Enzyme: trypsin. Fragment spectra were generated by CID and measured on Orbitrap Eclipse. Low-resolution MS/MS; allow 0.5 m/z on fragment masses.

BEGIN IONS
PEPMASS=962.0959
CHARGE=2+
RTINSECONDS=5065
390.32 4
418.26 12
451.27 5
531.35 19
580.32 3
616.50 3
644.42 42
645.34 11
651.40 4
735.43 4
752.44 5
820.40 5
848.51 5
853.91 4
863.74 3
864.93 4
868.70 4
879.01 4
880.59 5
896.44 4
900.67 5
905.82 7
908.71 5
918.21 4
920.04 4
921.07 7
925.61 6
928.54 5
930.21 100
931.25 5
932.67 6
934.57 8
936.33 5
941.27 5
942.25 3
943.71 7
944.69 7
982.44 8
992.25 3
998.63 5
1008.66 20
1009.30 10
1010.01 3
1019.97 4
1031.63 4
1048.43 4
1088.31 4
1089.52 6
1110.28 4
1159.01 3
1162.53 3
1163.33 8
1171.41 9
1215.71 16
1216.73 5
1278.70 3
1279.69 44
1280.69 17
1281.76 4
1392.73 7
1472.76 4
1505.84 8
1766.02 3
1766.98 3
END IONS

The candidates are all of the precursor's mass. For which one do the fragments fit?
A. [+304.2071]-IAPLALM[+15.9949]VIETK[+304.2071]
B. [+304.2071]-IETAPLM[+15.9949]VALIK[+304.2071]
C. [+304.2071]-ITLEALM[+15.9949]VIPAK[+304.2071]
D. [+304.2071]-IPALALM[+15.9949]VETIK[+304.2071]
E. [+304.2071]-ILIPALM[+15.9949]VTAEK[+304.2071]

Answer E: [+304.2071]-ILIPALM[+15.9949]VTAEK[+304.2071]. How many b and y ions match? 4 for A, 4 for B, 5 for C, 4 for D and 14 for E.

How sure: very high
Identified fragments: 390.32 -> a1+; 418.26 -> b1+; 451.27 -> y1+; 531.35 -> b2+; 580.32 -> y2+; 616.50 -> a3+; 644.42 -> b3+; 645.34 -> b3+ M+1; 651.40 -> y3+; 735.43 -> y4-NH3+; 752.44 -> y4+; 925.61 -> b6+; 998.63 -> y6+; 1279.69 -> y9+; 1280.69 -> y9+ M+1; 1392.73 -> y10+; 1472.76 -> b11+; 1505.84 -> y11+